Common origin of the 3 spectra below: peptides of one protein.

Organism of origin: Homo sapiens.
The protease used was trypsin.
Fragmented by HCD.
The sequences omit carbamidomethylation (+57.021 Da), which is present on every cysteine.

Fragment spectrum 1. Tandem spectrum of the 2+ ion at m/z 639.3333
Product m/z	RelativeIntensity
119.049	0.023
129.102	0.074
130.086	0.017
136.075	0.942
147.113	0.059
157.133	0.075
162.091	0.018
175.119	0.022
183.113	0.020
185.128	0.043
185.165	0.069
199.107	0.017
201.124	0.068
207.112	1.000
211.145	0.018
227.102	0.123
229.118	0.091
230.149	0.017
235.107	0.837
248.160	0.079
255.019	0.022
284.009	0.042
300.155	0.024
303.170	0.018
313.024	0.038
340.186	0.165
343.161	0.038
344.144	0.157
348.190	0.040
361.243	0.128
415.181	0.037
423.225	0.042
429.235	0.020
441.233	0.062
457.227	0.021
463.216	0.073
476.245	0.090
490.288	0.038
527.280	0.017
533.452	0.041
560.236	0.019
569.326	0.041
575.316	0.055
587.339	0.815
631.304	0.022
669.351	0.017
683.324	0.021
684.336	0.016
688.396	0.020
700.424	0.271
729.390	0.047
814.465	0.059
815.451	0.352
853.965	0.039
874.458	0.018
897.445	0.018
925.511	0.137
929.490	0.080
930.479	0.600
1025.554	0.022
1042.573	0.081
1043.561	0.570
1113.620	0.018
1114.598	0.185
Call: YALDN(+0.98)LPELTK
Match confidence: high
Could also be: none
Peak annotations: 129.102 is y1-H2O; 130.086 is y1-NH3; 136.075 is Imm-Y; 147.113 is y1; 157.133 is internal-AL-CO; 185.128 is internal-AL; 199.107 is internal-PE-CO; 201.124 is internal-LD-CO; 207.112 is a2; 211.145 is internal-LP; 227.102 is internal-PE; 229.118 is internal-LD; 230.149 is y2-H2O; 235.107 is b2; 248.160 is y2; 300.155 is internal-ALD; 340.186 is internal-LPE; 344.144 is internal-LDN(+0.98); 348.190 is b3; 361.243 is y3; 415.181 is internal-ALDN(+0.98); 441.233 is internal-PELT; 457.227 is y8-NH3 2+; 463.216 is b4; 490.288 is y4; 560.236 is b5-H2O; 569.326 is y5-H2O; 587.339 is y5; 700.424 is y6; 815.451 is y7; 930.479 is y8; 1025.554 is y9-H2O; 1043.561 is y9; 1114.598 is y10

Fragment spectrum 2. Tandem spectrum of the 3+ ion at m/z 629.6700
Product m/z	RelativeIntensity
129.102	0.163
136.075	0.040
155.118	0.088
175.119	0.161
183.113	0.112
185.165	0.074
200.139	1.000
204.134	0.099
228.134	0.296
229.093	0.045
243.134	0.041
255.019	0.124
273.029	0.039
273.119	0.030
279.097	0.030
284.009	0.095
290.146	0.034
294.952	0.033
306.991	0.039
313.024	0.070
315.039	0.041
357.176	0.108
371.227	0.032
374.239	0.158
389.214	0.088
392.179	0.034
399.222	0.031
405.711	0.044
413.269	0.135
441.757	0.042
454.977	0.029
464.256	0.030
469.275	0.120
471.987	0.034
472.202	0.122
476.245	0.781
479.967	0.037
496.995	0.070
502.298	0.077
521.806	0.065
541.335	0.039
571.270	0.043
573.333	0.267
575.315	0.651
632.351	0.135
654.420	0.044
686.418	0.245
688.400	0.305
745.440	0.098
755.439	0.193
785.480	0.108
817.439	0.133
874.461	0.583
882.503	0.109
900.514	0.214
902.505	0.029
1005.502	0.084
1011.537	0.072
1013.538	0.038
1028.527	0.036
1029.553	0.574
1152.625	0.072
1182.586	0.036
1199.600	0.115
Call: LKELGINNMGELVSVDR
Match confidence: high
Could also be: none
Peak annotations: 175.119 is y1; 273.119 is y2-NH3; 290.146 is y2; 371.227 is b3; 389.214 is y3; 399.222 is internal-GELV; 441.757 is b8 2+; 476.245 is y4; 541.335 is b5; 575.315 is y5; 654.420 is b6; 688.400 is y6; 817.439 is y7; 874.461 is y8; 882.503 is b8; 1005.502 is y9; 1013.538 is b9; 1182.586 is b11-NH3; 1199.600 is b11

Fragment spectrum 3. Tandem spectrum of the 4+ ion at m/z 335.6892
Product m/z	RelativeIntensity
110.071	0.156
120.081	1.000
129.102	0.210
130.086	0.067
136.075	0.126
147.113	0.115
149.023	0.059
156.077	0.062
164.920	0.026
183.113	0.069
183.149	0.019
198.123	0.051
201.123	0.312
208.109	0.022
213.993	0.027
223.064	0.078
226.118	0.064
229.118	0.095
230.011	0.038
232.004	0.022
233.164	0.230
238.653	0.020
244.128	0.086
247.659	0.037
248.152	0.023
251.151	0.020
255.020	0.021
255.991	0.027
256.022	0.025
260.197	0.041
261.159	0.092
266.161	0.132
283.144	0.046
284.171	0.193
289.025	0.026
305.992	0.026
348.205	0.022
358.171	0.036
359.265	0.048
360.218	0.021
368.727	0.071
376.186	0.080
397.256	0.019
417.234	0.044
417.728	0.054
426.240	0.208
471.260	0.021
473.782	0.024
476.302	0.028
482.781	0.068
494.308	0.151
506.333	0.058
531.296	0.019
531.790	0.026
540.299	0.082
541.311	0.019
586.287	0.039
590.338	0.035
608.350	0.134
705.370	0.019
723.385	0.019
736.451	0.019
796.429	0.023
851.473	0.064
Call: FLDLN(+0.98)KNPIHK
Match confidence: high
Could also be: none
Peak annotations: 110.071 is Imm-H; 120.081 is Imm-F; 129.102 is y1-H2O; 130.086 is y1-NH3; 147.113 is y1; 201.123 is internal-LD-CO; 229.118 is internal-LD; 233.164 is a2; 244.128 is internal-N(+0.98)K; 247.659 is y4 2+; 251.151 is internal-IH; 261.159 is b2; 266.161 is y2-H2O; 284.171 is y2; 348.205 is internal-PIH; 358.171 is b3-H2O; 360.218 is y6-NH3 2+; 368.727 is y6 2+; 376.186 is b3; 397.256 is y3; 417.728 is y7-NH3 2+; 426.240 is y7 2+; 471.260 is b4-H2O; 482.781 is y8 2+; 494.308 is y4; 540.299 is y9 2+; 586.287 is b5-H2O; 608.350 is y5; 736.451 is y6; 851.473 is y7

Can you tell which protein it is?
Leucine-rich repeat neuronal protein 1 (LRRN1, Q6UXK5).

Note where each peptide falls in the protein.
FLDLNKNPIHK (267-277), LKELGINNMGELVSVDR (289-305), YALDNLPELTK (306-316).

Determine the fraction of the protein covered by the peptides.
Covered residues: 39/716 (5%).